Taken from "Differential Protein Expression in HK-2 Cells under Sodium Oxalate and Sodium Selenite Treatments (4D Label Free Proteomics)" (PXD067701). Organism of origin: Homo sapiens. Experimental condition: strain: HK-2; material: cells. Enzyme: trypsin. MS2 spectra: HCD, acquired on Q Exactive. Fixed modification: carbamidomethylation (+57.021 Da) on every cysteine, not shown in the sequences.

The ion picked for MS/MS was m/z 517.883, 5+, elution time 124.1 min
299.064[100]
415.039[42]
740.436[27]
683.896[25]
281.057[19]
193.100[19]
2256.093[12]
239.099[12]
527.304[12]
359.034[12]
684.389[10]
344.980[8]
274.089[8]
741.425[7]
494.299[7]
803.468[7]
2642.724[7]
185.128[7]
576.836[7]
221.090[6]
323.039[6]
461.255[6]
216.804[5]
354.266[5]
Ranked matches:
* GYSEQDLEAILDVVHLHHILQR (prob. 90%)
PTMs: none
Chemical formula: C115H181N33O35
Calculated monoisotopic mass: 2584.3398 Da
Matched intensity: 27%
Backbone bonds with an ion: 6 of 21
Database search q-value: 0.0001
From protein: ATP-binding cassette sub-family D member 1 (ABCD1, P33897)
Protein positions: 570-591
Species: Homo sapiens
Residues the ladder does not order: G1-Y2, S3-I10, D12-V13, H15-L16, H17-R22
Explained peaks:
y6 803.47
y8^2+ 527.30
y9^2+ 576.84
y11^2+ 683.90
y12^2+ 740.44
b2 221.09
a2 193.10